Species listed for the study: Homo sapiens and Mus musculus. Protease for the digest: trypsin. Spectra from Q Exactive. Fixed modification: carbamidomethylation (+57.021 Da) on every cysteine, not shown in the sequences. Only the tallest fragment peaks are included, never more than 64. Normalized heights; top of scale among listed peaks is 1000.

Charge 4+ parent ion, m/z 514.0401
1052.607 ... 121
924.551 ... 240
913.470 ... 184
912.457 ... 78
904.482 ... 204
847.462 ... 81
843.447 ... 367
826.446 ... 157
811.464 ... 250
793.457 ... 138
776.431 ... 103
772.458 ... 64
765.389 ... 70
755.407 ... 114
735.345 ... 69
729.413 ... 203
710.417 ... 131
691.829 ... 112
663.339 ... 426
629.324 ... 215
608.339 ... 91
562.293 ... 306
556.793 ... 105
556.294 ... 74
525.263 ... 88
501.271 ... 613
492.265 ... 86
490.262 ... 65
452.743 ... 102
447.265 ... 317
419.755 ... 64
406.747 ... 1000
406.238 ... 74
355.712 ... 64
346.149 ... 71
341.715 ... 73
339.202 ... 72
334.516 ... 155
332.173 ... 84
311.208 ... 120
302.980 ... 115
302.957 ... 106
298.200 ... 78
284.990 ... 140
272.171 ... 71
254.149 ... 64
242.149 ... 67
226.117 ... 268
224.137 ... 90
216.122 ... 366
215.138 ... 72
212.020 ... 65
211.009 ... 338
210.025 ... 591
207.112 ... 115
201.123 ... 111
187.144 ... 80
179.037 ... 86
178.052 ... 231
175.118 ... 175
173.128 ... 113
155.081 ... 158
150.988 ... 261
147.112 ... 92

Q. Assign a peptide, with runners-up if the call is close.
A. TPLRELTLQPGALTN[+0.9840]SGKR 0.99

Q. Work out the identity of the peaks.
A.
| m/z | ion |
|---|---|
| 175.118 | y1 |
| 224.137 | y4²⁺ |
| 226.117 | internal PGA |
| 242.149 | internal GAL |
| 332.173 | y6²⁺ |
| 334.516 | y10³⁺ |
| 339.202 | internal LQP |
| 355.712 | b6²⁺ |
| 406.238 | b7²⁺ |
| 447.265 | y4 |
| 452.743 | y9²⁺ |
| 492.265 | y10-H2O²⁺ |
| 501.271 | y10²⁺ |
| 556.294 | y11-H2O²⁺ |
| 562.293 | y5 |
| 663.339 | y6 |
| 710.417 | b6 |
| 776.431 | y7 |
| 793.457 | b7-H2O |
| 811.464 | b7 |
| 847.462 | y8 |
| 904.482 | y9 |
| 924.551 | b8 |
| 1052.607 | b9 |

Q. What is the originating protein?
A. Sperm-associated antigen 5 (SPAG5, Q96R06, Homo sapiens), residues 24 to 42.

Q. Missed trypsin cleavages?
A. Yes, 2; the enzyme did not cut after R4 and K18.

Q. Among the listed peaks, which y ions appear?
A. y1, y4, y5, y6, y7, y8, y9 and y10.

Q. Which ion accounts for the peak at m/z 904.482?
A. The ion at m/z 904.482 is y9, corresponding to the last 9 residues (GALTNSGKR), charge 1+.